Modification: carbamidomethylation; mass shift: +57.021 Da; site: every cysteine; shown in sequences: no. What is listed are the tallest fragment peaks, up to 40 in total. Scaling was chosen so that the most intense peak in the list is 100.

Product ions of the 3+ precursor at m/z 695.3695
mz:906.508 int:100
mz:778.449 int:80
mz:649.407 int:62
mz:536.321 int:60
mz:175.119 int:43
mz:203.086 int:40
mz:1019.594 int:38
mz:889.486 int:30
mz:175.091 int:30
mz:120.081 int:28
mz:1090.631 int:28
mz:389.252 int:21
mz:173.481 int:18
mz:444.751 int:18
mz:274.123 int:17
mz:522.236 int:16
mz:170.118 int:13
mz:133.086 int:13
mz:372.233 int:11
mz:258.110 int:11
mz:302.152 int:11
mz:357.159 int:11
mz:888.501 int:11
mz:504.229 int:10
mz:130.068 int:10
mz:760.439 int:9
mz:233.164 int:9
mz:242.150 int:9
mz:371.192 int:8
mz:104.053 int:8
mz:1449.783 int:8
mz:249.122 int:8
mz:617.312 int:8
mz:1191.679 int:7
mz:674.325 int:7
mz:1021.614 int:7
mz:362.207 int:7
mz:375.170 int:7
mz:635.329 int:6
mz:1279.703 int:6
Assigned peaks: 104.053 = imm. M; 120.081 = imm. F; 175.091 = a2; 175.119 = y1; 203.086 = b2; 242.150 = internal IQ; 249.122 = internal TF; 258.110 = internal QE; 274.123 = b3; 357.159 = b4-18; 362.207 = internal FK[+86.0368]; 371.192 = internal IQE; 375.170 = b4; 389.252 = y2; 444.751 = y6-18^2; 504.229 = b5-18; 522.236 = b5; 536.321 = y3; 617.312 = b6-18; 635.329 = b6; 649.407 = y4; 760.439 = y5-18; 778.449 = y5; 888.501 = y6-18; 889.486 = y6-17; 906.508 = y6; 1019.594 = y7; 1090.631 = y8; 1191.679 = y9; 1449.783 = y12
Candidate sequences:
#1 MAATFIGNSTAIQELFK[+86.0368]R [0.90]
PTMs: hydroxyisobutyrylation on K17; Calculated mass: 2083.0772 Da; Mass error: +4.5 ppm; Matched intensity: 88%; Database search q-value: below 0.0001; Protein match: Tubulin beta-4A chain (Tubb4a, Q9D6F9); Observed mass: 2083.087 Da; Residues whose order the peaks leave open: M1-A2, G7-S9

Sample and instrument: The sample originates from Mus musculus. The protease here was trypsin. The spectra come from Q Exactive Plus, and fragmentation was by HCD.